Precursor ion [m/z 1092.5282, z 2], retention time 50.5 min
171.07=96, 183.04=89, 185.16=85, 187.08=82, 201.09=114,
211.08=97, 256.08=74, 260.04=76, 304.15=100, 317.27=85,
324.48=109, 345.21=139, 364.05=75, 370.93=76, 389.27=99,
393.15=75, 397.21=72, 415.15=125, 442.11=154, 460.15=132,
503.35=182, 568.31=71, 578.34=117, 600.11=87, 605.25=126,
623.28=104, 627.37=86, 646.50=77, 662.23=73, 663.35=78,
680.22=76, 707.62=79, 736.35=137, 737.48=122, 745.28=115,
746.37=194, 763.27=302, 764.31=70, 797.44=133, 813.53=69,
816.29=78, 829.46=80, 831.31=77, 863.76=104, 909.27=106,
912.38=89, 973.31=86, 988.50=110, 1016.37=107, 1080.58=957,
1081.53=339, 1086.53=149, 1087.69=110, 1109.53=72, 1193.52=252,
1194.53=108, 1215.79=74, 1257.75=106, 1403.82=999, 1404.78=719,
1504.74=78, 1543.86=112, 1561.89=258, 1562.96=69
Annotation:
y3 +VAK: 317.27
y5 +SV: 503.35
y7 +MY: 797.44
y8 +D: 912.38
y10 +PA: 1080.58
y11 +L: 1193.52
y13 +PL: 1403.82
y14 +T: 1504.74
y15 +G: 1561.89
b2 +AD: 187.08
b5 +GSE: 460.15
b6 +Y: 623.28
b7 +G: 680.22
y2-NH3: 201.09
y15-H2O: 1543.86
b5-H2O: 442.11
b6-H2O: 605.25
b7-H2O: 662.23
b7-NH3: 663.35
b8-H2O: 763.27
b11-H2O: 1086.53
y10 isotope: 1081.53
b11-H2O isotope: 1087.69
y11 isotope: 1194.53
y13 isotope: 1404.78
y15 isotope: 1562.96
Proposed peptides:
1. ADGSEYGTPLLPADMYSVVAK (prob. 0.99)
Modified residues: none; Elemental formula: C97H150N22O33S; Calculated mass: 2183.0456 Da; Intensity explained: 62%; Bonds covered: 11 of 20; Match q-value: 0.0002; Protein match: Radical SAM domain protein (Ccel_2352, B8I5F0); Protein positions: 253-273; Neutral mass: 2183.042 Da

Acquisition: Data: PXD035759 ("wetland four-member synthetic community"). The sample: organism: Ruminiclostridium cellulolyticum + Desulfovibrio vulgaris + Methanospirillum hungatei + Methanosaeta concilii; strain: H10 + Hildenborough + JF-1 + GP6; material: cells (quad-culture cell pellet); medium: modified VM medium with 10 g/L cellulose. The protease used was trypsin. Peptides were fragmented with HCD and the spectra were recorded on LTQ Orbitrap Elite. Fragment masses are of low resolution, good to about 0.5 m/z.